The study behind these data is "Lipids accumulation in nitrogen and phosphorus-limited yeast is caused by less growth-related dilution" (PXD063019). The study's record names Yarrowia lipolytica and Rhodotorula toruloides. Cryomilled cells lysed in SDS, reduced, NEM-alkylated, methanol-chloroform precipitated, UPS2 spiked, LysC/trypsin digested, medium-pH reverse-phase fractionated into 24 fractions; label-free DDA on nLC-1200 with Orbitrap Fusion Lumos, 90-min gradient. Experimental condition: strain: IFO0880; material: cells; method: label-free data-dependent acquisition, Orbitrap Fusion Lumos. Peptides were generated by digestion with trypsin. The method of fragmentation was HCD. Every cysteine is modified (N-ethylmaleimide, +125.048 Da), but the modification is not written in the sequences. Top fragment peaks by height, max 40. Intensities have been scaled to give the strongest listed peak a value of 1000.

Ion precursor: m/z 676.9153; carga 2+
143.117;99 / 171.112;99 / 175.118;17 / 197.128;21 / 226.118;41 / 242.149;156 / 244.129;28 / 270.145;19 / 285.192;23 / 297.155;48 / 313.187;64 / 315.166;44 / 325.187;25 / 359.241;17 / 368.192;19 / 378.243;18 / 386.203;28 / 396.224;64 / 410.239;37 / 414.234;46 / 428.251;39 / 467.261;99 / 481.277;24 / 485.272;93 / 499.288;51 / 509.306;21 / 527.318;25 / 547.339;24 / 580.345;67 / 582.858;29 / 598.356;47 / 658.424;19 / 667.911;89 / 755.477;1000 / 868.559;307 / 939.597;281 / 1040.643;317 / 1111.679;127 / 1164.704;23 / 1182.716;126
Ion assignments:
| m/z | ion |
|---|---|
| 175.118 | y1 |
| 359.241 | y3 |
| 658.424 | y6 |
| 755.477 | y7 |
| 378.243 | y7++ |
| 868.559 | y8 |
| 939.597 | y9 |
| 1040.643 | y10 |
| 1111.679 | y11 |
| 1182.716 | y12 |
| 171.112 | b2 |
| 242.149 | b3 |
| 313.187 | b4 |
| 414.234 | b5 |
| 485.272 | b6 |
| 598.356 | b7 |
| 547.339 | y11-H2O++ |
| 1164.704 | y12-H2O |
| 582.858 | y12-H2O++ |
| 396.224 | b5-H2O |
| 467.261 | b6-H2O |
| 580.345 | b7-H2O |
| 143.117 | a2 |
| 285.192 | a4 |
| 667.911 | parent-H2O++ |
| 226.118 | internal-AAT-H2O |
| 244.129 | internal-AAT |
| 315.166 | internal-AATA |
Plausible peptides:
1. AVAATALPSLVLAR, probability 0.99
Modifications: none
Formula: C61H109N17O17
Theoretical neutral mass: 1351.8187 Da
Error: -2.0 ppm
Observed mass: 1351.816 Da
Termini: one end was not made by the enzyme